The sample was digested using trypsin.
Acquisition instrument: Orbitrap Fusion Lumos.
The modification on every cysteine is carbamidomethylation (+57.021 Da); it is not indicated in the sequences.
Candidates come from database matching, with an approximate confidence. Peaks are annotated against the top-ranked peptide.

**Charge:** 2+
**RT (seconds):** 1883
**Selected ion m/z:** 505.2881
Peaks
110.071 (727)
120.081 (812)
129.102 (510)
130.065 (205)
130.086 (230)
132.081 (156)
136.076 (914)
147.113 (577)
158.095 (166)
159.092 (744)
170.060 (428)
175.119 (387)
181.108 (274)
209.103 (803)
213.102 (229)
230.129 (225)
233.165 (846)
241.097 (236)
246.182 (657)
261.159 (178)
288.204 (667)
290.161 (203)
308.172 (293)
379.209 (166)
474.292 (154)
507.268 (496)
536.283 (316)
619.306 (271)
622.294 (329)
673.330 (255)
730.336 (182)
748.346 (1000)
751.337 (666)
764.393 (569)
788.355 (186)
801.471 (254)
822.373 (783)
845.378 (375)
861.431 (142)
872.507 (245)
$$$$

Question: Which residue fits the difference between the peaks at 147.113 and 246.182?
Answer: Difference 99.069, in line with valine (V) (residue mass 99.068).

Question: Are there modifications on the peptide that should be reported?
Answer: No, none to report.

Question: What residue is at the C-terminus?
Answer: K (lysine).

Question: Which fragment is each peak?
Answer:
147.113,y1 +K
246.182,y2 +V
474.292,y4 +LD
872.507,y8
308.172,b3 +HLG
536.283,b5 +LD
764.393,b7 +LD
129.102,y1-H2O
130.086,y1-NH3
290.161,b3-H2O
110.071,imm H

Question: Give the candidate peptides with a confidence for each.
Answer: HLGLDLDVK
Assignment confidence: very high

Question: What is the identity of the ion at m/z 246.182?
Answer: m/z: 246.182 | Ion: y2 | Description: the last 2 residues (VK), charge 1+

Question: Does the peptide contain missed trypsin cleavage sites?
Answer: None present.